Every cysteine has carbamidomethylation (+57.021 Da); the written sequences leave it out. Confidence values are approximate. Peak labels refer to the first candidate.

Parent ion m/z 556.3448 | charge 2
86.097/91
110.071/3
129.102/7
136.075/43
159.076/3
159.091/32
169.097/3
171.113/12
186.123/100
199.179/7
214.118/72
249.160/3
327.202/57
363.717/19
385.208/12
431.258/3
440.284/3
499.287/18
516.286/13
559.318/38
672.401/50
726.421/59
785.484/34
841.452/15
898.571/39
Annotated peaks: y5 at 431.258, y7 +GA at 559.318, y8 +I at 672.401, y9 +I at 785.484, y10 +L at 898.571, b2 +NV at 214.118, b3 +L at 327.202, b4 +I at 440.284, y1-18 at 129.102, a2 at 186.123, immonium L/I at 86.097
Plausible peptides:
#1 NVLIIGAGGVAK - 0.90
Modified residues: none; Elemental formula: C50H90N14O14; Calculated monoisotopic mass: 1110.6761 Da; Bonds covered: 5 of 11; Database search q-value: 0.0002; Order not fixed by the main ion series: N1-V2, G6-A7, G8-K12
Probably co-isolated: LGVDPLGGAGVR, charge 2, m/z 555.82; its peaks: b2 at 171.113, b4 at 385.208, y6 at 516.286, y8 at 726.421, y9 at 841.452

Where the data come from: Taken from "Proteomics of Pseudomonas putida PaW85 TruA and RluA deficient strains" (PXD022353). In terms of species, the sample is from Pseudomonas putida KT2440. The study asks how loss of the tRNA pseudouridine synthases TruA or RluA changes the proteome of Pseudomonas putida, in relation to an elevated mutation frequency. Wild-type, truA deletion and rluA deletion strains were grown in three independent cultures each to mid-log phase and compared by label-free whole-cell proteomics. Recorded for this sample: strain: PaW85 (KT2440 isogenic); material: whole cells; genotype: truA deletion; medium: M9 glucose + casamino acids; time: mid-log phase. Protein digestion was performed with trypsin. Instrument used: LTQ Orbitrap XL.